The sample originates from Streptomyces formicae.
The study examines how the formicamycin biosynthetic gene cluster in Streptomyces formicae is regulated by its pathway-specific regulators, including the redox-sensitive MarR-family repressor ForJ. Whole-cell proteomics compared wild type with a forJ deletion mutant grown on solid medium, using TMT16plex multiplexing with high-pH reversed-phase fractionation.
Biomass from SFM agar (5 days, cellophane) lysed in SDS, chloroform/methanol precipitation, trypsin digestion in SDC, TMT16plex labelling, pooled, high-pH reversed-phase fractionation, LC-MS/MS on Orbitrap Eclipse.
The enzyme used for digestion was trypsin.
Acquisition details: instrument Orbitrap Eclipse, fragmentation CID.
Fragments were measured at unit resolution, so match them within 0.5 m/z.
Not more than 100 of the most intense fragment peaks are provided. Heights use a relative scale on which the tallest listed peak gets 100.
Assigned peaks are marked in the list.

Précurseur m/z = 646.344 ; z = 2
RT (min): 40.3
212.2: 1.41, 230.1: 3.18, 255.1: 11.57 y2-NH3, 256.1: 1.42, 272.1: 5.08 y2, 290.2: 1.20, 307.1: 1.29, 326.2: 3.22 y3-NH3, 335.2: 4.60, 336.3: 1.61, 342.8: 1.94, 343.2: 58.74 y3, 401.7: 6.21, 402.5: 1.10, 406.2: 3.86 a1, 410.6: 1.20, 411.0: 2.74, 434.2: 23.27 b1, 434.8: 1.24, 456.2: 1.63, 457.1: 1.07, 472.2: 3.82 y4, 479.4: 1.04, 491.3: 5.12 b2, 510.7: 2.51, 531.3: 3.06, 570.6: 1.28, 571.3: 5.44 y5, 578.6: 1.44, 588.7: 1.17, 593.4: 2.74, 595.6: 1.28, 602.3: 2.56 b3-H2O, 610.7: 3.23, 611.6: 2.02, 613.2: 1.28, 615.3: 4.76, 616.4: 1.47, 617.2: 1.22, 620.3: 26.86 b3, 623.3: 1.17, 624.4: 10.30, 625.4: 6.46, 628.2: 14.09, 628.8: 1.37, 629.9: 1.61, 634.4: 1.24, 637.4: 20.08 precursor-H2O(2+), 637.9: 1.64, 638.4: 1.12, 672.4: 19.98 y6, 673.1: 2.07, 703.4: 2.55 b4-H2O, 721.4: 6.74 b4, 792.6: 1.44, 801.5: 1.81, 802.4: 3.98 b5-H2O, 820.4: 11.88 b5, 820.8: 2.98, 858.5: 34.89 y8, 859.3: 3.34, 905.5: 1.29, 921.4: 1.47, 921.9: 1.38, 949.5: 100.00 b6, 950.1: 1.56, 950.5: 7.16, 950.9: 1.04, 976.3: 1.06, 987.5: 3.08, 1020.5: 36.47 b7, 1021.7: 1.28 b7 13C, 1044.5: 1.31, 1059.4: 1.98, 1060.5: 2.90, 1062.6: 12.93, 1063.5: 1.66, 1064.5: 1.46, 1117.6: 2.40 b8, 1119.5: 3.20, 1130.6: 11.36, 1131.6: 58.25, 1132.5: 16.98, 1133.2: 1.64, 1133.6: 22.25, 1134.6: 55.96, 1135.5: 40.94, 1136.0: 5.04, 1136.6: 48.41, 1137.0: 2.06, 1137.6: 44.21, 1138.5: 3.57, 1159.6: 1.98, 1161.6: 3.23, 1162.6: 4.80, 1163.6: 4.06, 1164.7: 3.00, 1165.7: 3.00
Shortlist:
- [TMTpro]-EGETVEAPR [99%]
Matched intensity: 45%
Backbone bonds with an ion: 8 of 8
Source protein: Uncharacterized protein (KY5_2708c, A0A291Q881)
Protein positions: 44-52
Precursor neutral mass: 1290.673 Da
Order not fixed by the main ion series: none